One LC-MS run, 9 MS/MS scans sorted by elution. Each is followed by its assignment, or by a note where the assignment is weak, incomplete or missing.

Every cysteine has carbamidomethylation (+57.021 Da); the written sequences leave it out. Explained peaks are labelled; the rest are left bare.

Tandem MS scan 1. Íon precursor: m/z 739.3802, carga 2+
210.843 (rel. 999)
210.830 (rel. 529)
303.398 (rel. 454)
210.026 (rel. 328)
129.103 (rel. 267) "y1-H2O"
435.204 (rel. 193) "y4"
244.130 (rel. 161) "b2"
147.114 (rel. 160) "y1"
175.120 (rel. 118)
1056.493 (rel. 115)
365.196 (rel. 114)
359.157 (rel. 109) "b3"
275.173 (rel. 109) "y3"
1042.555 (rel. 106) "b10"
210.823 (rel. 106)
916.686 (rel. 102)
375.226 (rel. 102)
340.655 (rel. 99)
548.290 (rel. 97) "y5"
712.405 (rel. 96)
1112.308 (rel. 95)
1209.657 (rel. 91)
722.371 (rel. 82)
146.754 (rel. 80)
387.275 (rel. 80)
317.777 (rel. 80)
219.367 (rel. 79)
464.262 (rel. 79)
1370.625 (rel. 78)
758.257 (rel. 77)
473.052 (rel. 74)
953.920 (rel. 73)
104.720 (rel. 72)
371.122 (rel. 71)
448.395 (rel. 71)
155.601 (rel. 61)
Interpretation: KDDGTGKQVLCGAK as its M+1 isotope (confidence 90%)
Modifications: only the fixed ones
Chemical formula: C60H105N19O22S
Intensity explained: 21%
Cleavages seen: 6 of 13
Protein's organism: Drosophila melanogaster

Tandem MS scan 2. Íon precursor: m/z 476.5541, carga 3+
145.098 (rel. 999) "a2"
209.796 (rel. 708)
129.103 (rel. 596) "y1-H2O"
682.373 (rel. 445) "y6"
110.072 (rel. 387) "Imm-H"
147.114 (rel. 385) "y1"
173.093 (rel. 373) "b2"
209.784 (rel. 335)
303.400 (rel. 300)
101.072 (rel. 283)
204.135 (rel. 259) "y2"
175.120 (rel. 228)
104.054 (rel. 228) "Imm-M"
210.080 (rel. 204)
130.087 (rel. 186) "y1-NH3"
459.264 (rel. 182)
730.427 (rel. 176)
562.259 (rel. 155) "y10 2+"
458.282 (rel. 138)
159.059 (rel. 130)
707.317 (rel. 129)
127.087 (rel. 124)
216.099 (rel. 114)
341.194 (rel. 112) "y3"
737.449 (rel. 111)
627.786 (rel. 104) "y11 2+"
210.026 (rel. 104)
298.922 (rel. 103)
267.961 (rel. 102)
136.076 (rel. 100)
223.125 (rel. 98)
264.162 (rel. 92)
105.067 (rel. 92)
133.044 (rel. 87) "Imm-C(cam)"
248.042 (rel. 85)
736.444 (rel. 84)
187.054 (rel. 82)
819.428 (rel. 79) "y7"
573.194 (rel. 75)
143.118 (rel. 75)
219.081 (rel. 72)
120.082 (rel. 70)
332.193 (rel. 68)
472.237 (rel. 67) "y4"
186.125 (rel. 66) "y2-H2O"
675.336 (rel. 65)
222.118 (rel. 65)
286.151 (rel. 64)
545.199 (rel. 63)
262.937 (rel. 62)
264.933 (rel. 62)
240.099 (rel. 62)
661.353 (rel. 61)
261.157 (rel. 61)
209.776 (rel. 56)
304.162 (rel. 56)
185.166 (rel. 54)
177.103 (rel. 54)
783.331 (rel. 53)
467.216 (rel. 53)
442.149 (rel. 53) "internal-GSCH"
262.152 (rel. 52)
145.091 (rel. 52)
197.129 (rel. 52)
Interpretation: TAMGSCHPIMHGK as its M+1 isotope (confidence 99%)
Modifications: only the fixed ones
Chemical formula: C58H95N19O17S3
Intensity explained: 45%
Cleavages seen: 8 of 12

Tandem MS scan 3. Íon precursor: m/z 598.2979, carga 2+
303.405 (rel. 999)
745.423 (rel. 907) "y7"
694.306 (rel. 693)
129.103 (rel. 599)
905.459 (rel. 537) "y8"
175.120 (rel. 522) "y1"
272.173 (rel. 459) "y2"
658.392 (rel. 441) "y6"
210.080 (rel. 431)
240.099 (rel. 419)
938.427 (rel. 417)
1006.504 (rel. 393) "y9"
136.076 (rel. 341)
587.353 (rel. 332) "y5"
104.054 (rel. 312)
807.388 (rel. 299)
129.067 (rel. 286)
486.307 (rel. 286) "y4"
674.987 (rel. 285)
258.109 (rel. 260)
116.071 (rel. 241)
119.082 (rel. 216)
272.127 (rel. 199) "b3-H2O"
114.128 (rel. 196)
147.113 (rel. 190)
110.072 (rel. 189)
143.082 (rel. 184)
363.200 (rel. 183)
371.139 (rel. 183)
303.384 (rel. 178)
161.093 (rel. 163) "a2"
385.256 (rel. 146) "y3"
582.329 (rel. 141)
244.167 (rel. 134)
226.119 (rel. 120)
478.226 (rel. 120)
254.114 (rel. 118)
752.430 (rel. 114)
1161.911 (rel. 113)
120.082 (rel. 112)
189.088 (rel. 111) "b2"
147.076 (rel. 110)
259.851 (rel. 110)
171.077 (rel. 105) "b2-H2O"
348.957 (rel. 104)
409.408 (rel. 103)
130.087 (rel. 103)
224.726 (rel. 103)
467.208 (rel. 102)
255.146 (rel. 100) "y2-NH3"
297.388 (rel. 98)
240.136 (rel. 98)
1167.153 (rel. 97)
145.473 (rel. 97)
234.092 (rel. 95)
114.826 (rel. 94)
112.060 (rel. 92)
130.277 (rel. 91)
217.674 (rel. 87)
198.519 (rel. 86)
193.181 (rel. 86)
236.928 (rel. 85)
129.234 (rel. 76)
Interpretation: STTCSATTLPR as its M+1 isotope (confidence 99%)
Modifications: only the fixed ones
Chemical formula: C47H83N15O19S
Intensity explained: 32%
Cleavages seen: 9 of 10
Protein's organism: Drosophila melanogaster

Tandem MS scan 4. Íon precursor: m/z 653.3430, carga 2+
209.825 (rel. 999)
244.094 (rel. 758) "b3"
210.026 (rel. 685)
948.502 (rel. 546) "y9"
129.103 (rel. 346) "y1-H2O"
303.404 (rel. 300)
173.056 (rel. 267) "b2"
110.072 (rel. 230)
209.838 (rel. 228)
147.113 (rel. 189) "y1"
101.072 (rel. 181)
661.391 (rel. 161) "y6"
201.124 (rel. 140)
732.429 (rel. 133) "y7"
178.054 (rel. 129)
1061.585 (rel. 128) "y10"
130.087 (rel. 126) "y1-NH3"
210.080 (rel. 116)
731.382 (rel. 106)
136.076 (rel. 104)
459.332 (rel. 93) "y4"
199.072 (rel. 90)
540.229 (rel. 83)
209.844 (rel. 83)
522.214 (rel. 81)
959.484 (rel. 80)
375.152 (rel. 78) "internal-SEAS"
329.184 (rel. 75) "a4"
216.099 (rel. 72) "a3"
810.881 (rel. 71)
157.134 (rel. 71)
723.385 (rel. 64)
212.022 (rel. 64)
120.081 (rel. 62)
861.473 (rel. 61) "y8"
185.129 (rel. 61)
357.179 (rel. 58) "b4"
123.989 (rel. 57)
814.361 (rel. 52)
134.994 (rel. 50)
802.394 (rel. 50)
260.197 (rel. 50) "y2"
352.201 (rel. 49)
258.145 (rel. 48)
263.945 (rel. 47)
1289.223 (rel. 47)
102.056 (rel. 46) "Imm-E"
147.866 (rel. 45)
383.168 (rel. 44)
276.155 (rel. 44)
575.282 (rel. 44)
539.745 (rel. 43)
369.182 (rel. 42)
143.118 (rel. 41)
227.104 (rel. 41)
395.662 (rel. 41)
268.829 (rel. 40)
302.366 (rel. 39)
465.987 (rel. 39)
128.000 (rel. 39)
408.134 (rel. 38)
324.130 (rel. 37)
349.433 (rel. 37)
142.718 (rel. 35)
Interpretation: DGAISEASDAKLK as its M+1 isotope (confidence 99%)
Modifications: none
Chemical formula: C54H93N15O22
Intensity explained: 38%
Cleavages seen: 9 of 12
Protein's organism: Drosophila melanogaster

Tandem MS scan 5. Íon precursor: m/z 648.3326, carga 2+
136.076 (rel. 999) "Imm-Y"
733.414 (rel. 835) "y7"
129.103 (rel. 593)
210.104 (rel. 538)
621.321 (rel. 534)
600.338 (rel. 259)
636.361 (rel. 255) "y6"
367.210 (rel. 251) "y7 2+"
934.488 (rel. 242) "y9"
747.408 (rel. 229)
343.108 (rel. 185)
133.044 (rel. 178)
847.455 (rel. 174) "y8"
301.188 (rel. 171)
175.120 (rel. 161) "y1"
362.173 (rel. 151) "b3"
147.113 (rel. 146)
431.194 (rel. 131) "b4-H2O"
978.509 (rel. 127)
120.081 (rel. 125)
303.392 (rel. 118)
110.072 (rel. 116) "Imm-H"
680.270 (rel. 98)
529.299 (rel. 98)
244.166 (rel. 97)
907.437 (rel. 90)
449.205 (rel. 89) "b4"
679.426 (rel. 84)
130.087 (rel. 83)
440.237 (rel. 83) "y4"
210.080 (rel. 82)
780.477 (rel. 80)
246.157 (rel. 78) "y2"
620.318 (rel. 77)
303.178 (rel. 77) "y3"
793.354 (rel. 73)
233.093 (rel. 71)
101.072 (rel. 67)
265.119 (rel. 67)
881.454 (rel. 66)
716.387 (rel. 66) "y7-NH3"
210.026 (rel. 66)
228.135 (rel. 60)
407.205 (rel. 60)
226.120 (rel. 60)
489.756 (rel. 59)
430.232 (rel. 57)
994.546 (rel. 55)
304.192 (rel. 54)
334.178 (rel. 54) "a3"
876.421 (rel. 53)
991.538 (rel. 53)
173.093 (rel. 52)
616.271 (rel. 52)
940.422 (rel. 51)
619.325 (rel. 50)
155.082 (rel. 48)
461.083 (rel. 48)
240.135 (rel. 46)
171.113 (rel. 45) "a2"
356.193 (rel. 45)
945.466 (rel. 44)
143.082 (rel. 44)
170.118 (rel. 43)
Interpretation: [+27.9949]-GLYSNPPVHGAR (confidence 75%)

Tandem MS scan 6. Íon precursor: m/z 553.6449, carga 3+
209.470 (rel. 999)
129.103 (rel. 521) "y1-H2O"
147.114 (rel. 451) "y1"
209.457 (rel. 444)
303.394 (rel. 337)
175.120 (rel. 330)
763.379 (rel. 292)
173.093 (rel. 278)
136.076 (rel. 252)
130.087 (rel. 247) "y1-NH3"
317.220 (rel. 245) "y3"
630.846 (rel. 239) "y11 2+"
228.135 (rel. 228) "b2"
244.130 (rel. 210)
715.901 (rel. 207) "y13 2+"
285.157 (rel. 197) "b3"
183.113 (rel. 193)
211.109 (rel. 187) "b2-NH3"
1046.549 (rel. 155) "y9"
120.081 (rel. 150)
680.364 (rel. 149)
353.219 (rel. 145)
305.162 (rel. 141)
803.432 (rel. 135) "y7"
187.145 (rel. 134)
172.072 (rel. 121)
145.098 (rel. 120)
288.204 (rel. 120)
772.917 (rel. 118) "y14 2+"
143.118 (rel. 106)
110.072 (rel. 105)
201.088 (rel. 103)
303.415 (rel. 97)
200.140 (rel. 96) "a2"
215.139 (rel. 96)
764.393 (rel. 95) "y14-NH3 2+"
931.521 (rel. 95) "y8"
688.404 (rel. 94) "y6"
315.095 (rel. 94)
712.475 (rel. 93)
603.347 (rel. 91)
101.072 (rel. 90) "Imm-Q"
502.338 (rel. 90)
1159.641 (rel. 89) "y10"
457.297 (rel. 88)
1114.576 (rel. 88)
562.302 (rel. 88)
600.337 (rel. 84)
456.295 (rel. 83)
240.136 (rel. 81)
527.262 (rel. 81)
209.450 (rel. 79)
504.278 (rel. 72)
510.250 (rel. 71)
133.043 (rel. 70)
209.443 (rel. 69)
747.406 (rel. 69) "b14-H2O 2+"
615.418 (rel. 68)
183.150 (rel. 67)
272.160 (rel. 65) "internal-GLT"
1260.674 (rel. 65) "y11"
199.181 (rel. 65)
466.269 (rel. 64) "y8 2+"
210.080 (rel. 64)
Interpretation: LNGLTLDKDKQDGLK as its M+1 isotope (confidence 99%)
Modifications: none
Chemical formula: C71H124N20O25
Intensity explained: 37%
Cleavages seen: 11 of 14
Protein's organism: Drosophila melanogaster

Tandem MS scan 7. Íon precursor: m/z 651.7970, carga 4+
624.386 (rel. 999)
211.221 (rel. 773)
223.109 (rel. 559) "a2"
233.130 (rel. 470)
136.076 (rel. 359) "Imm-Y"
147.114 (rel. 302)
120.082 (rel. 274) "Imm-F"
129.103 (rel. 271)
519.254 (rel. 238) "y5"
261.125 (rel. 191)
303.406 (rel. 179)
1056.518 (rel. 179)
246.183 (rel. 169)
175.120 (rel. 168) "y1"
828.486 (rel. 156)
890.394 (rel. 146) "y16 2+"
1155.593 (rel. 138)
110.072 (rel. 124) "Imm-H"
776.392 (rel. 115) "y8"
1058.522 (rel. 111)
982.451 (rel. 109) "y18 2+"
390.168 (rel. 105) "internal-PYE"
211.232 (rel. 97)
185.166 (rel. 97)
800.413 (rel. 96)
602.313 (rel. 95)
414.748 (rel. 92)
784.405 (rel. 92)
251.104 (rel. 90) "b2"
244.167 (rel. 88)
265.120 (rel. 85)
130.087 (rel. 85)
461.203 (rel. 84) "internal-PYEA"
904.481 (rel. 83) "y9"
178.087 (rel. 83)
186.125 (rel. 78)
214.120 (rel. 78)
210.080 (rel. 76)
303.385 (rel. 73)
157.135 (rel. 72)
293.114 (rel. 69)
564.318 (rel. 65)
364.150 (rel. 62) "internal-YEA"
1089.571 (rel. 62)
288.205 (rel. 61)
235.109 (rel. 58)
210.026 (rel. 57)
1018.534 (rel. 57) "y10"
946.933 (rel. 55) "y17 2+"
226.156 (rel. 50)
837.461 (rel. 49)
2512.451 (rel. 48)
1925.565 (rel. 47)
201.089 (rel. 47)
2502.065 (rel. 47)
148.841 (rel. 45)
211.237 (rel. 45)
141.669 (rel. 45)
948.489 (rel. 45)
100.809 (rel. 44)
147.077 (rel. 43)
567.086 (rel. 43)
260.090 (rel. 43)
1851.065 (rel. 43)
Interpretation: SYPYEAIDDSCHFNKGTVGATDR as its M+1 isotope (confidence 90%)
Modifications: only the fixed ones
Chemical formula: C111H163N31O40S
Intensity explained: 30%
Cleavages seen: 9 of 22

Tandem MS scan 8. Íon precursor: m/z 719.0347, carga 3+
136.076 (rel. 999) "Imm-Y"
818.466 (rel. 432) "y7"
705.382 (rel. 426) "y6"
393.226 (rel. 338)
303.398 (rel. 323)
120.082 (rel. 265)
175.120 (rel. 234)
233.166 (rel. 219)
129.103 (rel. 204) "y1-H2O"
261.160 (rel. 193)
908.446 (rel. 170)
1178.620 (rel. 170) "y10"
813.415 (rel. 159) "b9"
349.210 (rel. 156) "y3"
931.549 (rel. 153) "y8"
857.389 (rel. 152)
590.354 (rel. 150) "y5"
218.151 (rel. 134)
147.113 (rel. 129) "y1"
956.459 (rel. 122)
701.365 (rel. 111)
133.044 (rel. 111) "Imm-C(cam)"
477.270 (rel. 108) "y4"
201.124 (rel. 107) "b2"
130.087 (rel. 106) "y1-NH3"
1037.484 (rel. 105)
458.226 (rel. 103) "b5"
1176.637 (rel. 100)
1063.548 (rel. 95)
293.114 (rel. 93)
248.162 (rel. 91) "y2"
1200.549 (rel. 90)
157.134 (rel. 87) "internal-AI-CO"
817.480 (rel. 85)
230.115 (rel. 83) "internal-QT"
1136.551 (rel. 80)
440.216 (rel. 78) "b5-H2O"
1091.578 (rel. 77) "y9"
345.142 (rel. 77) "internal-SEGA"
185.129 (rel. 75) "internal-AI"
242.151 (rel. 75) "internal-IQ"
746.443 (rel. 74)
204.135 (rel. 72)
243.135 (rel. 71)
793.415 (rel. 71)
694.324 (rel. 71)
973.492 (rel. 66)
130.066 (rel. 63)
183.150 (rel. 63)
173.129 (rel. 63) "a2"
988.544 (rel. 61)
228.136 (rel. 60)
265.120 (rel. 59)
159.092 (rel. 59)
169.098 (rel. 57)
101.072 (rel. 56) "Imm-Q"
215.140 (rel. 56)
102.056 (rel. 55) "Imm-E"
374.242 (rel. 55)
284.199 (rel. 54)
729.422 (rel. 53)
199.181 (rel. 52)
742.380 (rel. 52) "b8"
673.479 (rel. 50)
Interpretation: ISEGAIGNAYSCLIDIQTTK as its M+1 isotope (confidence 99%)
Modifications: only the fixed ones
Chemical formula: C92H152N24O33S
Intensity explained: 52%
Cleavages seen: 14 of 19
Protein's organism: Drosophila melanogaster

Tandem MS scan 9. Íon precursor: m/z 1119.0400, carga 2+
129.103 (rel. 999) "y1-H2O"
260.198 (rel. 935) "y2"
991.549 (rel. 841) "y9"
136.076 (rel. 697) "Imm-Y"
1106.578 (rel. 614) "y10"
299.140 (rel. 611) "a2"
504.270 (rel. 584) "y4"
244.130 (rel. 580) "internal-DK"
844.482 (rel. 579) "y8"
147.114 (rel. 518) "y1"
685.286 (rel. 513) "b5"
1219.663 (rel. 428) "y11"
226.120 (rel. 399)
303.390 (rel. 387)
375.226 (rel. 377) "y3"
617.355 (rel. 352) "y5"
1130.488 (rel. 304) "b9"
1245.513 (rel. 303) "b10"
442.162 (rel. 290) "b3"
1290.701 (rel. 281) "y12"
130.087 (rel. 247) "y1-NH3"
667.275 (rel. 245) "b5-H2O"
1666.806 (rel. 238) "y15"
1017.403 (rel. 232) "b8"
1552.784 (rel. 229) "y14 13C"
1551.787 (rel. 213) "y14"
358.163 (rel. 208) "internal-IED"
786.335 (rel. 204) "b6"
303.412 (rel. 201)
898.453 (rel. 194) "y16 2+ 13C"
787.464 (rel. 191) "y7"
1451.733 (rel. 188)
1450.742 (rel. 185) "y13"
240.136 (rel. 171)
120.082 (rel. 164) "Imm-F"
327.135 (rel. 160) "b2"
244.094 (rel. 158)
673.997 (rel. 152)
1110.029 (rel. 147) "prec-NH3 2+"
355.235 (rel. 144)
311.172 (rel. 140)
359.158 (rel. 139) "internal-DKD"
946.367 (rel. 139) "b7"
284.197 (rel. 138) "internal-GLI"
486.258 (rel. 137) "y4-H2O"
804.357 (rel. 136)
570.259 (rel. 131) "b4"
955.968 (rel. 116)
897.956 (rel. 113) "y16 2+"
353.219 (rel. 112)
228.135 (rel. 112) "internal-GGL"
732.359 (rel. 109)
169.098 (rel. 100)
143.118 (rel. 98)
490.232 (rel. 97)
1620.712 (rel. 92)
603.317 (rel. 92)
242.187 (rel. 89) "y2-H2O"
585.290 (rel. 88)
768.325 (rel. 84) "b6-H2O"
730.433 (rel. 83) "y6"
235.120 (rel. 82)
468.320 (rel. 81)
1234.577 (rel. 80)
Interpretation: YYDKDTCALDFGGLIEDLK as its M+1 isotope (confidence 99%)
Modifications: only the fixed ones
Chemical formula: C100H150N22O34S
Intensity explained: 81%
Cleavages seen: 17 of 18

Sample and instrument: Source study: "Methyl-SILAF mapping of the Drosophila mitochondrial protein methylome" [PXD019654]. Species of origin: Drosophila melanogaster. Larvae grown on holidic food with light or isotope-labelled serine; total larval proteins reduced, alkylated, trypsin-digested, desalted on C18; LC-MS/MS on Q Exactive HF. The digestion used trypsin. Precursors were fragmented using HCD.